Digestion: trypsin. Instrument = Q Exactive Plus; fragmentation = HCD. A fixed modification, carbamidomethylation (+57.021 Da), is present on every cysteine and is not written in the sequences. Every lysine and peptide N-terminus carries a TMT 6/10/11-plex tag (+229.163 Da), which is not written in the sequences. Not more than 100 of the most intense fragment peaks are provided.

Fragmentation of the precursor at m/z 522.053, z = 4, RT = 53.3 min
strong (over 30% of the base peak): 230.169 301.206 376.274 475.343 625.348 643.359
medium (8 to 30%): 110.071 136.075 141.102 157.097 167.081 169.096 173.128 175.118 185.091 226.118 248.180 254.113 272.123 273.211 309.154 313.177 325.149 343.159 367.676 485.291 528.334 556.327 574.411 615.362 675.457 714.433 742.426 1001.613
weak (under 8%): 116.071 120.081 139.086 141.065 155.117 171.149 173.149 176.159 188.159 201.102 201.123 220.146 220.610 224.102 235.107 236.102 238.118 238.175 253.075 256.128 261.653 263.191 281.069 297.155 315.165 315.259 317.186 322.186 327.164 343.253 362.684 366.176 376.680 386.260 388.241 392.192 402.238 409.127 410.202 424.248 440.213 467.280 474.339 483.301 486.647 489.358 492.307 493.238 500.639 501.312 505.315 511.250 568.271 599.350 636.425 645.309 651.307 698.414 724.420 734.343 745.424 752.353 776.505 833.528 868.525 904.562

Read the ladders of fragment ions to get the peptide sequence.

For precursor m/z 522.053 and charge 4+: neutral mass 2084.183 Da.

y-ion series, C-terminus onward, starting at 19.018 (water plus a proton):
y1 376.274: +357.256 = K(+229.16)
y2 475.343: +99.069 = V
y3 574.411: +99.068 = V
y4 675.457: +101.046 = T
y5 776.505: +101.048 = T
y6 833.528: +57.023 = G
y7 904.562: +71.034 = A
y8 1001.613: +97.051 = P
Spacing between the final y ion and MH+: 1083.58 = residues left unassigned

Reading the b ions from the N-terminus, with a proton (1.007) as the start:
b1 301.206: +300.199 = A with the terminal +229.16
b3 485.291: +184.085 = a gap that could be P + S
b4 556.327: +71.036 = A
b5 643.359: +87.032 = S
b6 742.426: +99.067 = V

The complement of y 1001.613 lies 342.16 from b 742.426: residues left unassigned

What the steps support is A<184.085>ASV<342.16>PAGTTVVK; they leave the rest open.

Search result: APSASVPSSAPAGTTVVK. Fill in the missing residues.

- PS: calculated 184.085, observed 184.085
- PSSA: calculated 342.154, observed 342.16
The peptide's calculated mass is 2084.188 Da.

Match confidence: 99%
Annotation:
int(AP-CO)	141.102
int(PS-CO)	157.097
int(PS-H2O)	167.081
int(AP)	169.096
int(TV-CO)	173.128
int(PS)	185.091
int(TV)	201.123
int(PAG)	226.118
cleaved tag	230.169
int(PSA-H2O)	238.118
y2++	238.175
int(PSS-H2O)	254.113
int(PSA)	256.128
int(PSS)	272.123
a1	273.211
int(APAG)	297.155
b1	301.206
int(SAPA)	327.164
int(PSAS)	343.159
y1	376.274
int(PSSAP)	440.213
b3-H2O	467.280
y2	475.343
b3	485.291
y8-H2O++	492.307
y8++	501.312
int(PSSAPA)	511.250
a4	528.334
b4	556.327
y3	574.411
a5	615.362
b5-H2O	625.348
b5	643.359
y4	675.457
a6	714.433
b6-H2O	724.420
b6	742.426
y5	776.505
y6	833.528
y7	904.562
y8	1001.613